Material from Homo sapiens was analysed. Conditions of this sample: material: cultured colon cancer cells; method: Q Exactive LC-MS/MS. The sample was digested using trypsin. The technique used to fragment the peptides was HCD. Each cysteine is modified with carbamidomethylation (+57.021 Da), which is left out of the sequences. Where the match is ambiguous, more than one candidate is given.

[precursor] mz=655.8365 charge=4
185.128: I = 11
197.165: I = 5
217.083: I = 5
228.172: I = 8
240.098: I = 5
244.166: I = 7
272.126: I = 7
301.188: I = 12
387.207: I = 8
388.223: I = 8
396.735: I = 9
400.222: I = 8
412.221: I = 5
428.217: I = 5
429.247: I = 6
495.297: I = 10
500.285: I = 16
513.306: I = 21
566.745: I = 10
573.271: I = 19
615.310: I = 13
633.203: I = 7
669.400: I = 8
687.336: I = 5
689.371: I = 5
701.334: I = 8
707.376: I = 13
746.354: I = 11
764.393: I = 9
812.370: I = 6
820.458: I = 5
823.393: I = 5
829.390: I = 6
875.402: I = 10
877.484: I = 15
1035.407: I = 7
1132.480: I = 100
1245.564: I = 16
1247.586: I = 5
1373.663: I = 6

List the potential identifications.
KYKSEALGVGDVKLPCEMDAQGPK
Confidence: 0.99
Other possibilities: nothing close

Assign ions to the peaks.
AL internal at 185.128, SE internal at 217.083, VK internal at 228.172, y2 at 244.166, VGD internal at 272.126, y3 at 301.188, GDVK internal at 400.222, y4-17 at 412.221, y4 at 429.247, y5 at 500.285, y10^2 at 566.745, y6 at 615.310, PCEMD internal at 633.203, y12^2 at 687.336, b6-18 at 689.371, b6 at 707.376, y7 at 746.354, b7 at 820.458, y8 at 875.402, b8 at 877.484, y10 at 1132.480, y11 at 1245.564, y12 at 1373.663

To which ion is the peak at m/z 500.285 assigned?
m/z 500.285 is assigned as y5, that is, the last 5 residues (AQGPK), charge 1+.